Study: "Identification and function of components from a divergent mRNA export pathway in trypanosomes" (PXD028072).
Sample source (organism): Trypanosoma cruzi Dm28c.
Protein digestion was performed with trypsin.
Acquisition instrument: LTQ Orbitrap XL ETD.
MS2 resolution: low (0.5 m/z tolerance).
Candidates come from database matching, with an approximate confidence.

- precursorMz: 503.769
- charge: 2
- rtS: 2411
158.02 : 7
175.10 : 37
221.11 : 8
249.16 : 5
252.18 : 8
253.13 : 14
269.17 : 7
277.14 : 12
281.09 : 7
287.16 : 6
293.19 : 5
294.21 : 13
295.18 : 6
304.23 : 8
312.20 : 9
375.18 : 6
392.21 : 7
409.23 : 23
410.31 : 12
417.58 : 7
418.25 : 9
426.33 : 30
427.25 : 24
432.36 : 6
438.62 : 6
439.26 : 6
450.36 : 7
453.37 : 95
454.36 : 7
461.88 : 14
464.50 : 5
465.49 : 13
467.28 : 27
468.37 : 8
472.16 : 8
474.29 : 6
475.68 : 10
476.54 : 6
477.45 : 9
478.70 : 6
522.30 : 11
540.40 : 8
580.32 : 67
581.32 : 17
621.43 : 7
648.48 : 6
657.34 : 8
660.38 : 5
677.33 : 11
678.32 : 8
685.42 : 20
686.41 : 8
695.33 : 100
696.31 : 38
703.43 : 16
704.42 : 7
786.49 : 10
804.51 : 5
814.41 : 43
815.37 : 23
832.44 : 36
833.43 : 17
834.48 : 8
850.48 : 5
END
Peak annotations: y1 = 175.10, y2 = 304.23, y3 = 467.28, y4 = 580.32, y5 = 695.33, y6²⁺ = 426.33, b2 = 312.20, b3 = 427.25, b4 = 540.40, b5 = 703.43, b6 = 832.44, y1-NH3 = 158.02, y2-NH3 = 287.16, y5-H2O = 677.33, b2-H2O = 294.21, b3-H2O = 409.23, b4-H2O = 522.30, b5-H2O = 685.42, b6-H2O = 814.41, y3+i = 468.37, y4+i = 581.32, y5+i = 696.31, b5+i = 704.42
First choice: [+42.0106]-LRDLYER (0.90)
Molecular formula: C44H71N13O14
Calculated monoisotopic mass: 1005.5243 Da
Intensity explained: 57%
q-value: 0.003